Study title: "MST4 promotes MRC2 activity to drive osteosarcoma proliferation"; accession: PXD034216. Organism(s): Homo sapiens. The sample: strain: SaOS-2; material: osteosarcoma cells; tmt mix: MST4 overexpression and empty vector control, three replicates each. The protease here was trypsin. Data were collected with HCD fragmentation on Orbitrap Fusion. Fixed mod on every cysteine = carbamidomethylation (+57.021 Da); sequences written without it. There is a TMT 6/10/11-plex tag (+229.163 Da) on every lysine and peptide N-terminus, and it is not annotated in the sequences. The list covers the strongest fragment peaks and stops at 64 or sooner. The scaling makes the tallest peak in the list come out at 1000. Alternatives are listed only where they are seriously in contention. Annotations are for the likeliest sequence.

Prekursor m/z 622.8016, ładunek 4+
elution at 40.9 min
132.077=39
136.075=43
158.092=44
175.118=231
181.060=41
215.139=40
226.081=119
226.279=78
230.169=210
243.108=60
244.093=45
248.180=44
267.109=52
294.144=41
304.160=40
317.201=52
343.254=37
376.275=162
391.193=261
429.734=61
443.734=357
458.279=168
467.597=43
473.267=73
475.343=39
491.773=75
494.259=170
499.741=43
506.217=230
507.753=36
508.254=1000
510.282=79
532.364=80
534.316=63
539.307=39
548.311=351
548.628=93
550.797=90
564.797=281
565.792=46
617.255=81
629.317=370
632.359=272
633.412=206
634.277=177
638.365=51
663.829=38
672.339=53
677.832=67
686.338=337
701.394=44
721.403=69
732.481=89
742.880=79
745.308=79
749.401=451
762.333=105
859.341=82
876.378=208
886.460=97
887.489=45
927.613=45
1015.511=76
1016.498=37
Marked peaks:
- 136.075: Y immonium
- 158.092: y1-NH3
- 175.118: y1
- 226.081: internal EN-H2O
- 230.169: cleaved tag
- 243.108: internal QN
- 244.093: internal EN
- 267.109: internal HE
- 304.160: y2
- 343.254: b1
- 391.193: y3
- 443.734: b5²⁺
- 458.279: b2
- 499.741: b6-NH3²⁺
- 506.217: y4
- 508.254: b6²⁺
- 564.797: b7²⁺
- 617.255: y5-NH3
- 629.317: b8²⁺
- 634.277: y5
- 677.832: b9-NH3²⁺
- 686.338: b9²⁺
- 721.403: a4
- 742.880: b10²⁺
- 745.308: y6-NH3
- 749.401: b4
- 762.333: y6
- 876.378: y7
- 886.460: b5
- 1015.511: b6
Suggested sequence: LDYQHEIENLQNQQDSER
Probability: 99%
Alternatives: none close
Formula: C101[13C]4H163N30[15N]O39 | Monoisotopic mass: 2487.1829 Da | From protein: CAP-Gly domain-containing linker protein 1 (CLIP1, P30622) | Protein positions: 668-685